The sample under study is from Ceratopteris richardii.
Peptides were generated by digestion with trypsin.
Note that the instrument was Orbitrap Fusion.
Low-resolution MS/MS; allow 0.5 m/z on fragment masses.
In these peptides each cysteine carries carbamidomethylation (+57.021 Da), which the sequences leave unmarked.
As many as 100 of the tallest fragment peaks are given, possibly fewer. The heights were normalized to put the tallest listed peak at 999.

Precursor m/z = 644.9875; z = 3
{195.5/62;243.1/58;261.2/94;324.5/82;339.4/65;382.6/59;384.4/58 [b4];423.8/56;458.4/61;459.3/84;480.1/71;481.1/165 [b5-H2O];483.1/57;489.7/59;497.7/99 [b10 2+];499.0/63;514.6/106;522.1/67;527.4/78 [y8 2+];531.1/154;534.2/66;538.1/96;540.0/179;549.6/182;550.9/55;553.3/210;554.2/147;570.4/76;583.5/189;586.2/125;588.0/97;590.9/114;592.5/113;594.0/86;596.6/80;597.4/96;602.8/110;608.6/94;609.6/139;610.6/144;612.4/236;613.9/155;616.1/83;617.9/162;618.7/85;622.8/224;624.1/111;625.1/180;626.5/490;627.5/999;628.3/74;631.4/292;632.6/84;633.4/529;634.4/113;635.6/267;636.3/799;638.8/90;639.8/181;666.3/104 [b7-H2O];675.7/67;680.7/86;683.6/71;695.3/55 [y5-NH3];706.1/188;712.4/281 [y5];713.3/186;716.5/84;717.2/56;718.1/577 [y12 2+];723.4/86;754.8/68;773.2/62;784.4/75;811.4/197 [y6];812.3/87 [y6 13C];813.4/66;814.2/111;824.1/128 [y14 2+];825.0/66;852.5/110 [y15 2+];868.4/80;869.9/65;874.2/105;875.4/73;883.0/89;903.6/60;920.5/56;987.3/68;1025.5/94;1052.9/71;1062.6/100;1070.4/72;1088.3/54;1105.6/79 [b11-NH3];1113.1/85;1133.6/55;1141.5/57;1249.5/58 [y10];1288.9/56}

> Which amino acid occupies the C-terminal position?
Lysine, symbol K.

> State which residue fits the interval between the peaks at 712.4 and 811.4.
The distance between the peaks is 99.0, which fits the residue mass of valine (V), 99.1.

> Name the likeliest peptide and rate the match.
1. QTGPDGKPVNQVYLCEK (0.99)

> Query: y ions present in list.
y5, y6, y8, y10, y12, y14 and y15.

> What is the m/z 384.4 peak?
m/z 384.4: b4, the first 4 residues (QTGP), charge 1+.

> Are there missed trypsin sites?
It has none.